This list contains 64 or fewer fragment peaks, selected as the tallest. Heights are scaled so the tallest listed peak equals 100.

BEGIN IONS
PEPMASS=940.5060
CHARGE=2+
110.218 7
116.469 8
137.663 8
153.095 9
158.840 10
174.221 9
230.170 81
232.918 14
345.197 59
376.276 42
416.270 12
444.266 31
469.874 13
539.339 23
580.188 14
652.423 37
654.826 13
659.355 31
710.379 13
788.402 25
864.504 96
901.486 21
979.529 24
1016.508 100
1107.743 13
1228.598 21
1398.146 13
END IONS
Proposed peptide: (tmt)-DVSQELDPDLYK(tmt) (99%)
Formula: C78[13C]8H136N16[15N]2O28; Intensity explained: 81%; Species: Canis lupus; Order not shown by the fragments: S3-Q4, P8-D9
Peak assignments: 230.170 [tag ion], 345.197 [b1], 376.276 [y1], 416.270 [a2], 444.266 [b2], 539.339 [y2], 652.423 [y3], 659.355 [b4], 788.402 [b5], 864.504 [y5], 901.486 [b6], 979.529 [y6], 1016.508 [b7], 1228.598 [b9]

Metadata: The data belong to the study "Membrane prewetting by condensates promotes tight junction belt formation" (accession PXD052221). The sample under study is from Canis lupus familiaris. APEX2 biotin-phenol labelling, SP3 digestion with trypsin, TMT10plex labelling, high-pH fractionation into 6 fractions, nanoLC on Orbitrap Fusion Lumos, data-dependent acquisition. Proteins were subjected to digestion with trypsin. Acquired on Orbitrap Fusion Lumos.